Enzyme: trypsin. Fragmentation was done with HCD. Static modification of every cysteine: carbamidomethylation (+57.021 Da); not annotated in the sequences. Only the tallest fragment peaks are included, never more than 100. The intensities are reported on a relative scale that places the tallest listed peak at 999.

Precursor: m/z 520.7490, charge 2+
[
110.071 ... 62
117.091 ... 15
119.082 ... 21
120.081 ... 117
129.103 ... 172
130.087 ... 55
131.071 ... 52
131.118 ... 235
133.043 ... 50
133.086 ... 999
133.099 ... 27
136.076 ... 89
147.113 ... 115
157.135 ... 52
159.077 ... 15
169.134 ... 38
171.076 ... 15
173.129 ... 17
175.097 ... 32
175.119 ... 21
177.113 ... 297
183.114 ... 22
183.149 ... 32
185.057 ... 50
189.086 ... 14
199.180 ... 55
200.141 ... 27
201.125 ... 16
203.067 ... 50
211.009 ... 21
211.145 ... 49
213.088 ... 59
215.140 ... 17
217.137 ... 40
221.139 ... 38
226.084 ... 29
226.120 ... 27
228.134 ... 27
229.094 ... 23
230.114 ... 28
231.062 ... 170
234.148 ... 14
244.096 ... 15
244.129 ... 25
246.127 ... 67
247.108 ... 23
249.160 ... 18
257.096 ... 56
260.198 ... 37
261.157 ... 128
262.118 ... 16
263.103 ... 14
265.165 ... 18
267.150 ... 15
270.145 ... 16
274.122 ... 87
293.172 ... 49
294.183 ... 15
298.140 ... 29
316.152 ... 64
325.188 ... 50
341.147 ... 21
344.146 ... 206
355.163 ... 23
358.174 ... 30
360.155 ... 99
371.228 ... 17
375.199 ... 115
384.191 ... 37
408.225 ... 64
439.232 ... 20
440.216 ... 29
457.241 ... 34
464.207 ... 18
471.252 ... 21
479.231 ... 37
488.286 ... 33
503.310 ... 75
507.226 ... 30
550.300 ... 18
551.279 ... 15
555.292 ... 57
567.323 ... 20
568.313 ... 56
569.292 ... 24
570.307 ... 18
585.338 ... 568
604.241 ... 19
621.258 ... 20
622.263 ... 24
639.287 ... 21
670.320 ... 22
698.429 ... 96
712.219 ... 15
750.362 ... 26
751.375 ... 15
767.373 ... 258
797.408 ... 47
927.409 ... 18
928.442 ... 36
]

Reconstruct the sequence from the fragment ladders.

For the precursor at m/z 520.7490 in charge state 2+, the neutral mass is 1039.483 Da.

Stepping through the y ions from the C-terminus, beginning from water plus a proton (19.018):
y1 147.113: +128.095 = K
y2 261.157: +114.044 = N
y3 408.225: +147.068 = F
y4 555.292: +147.067 = F
y5 670.320: +115.028 = D
y6 767.373: +97.053 = P
y7 927.409: +160.036 = C(+57.02)
Subtracting the last y ion from MH+: 113.08 = L/I

Peptide match ICPDFFNK; calc. mass 1039.480 Da. The ladders do not distinguish L from I.

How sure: confident
Peak annotations:
120.08 imm(F)
129.10 y(1)-18
130.09 y(1)-17
133.04 imm(C(cam))
147.11 y(1)
244.13 y(2)-17
246.13 a(2)
261.16 y(2)
274.12 b(2)
384.19 y(6)^2+
408.23 y(3)
464.21 y(7)^2+
555.29 y(4)
670.32 y(5)
767.37 y(6)
927.41 y(7)
Probable co-eluting peptide: DDLLPLNNK, 2+, precursor 521.28. Ions: b(2) 231.06, b(3) 344.15, y(3) 375.20, y(4) 488.29, y(5) 585.34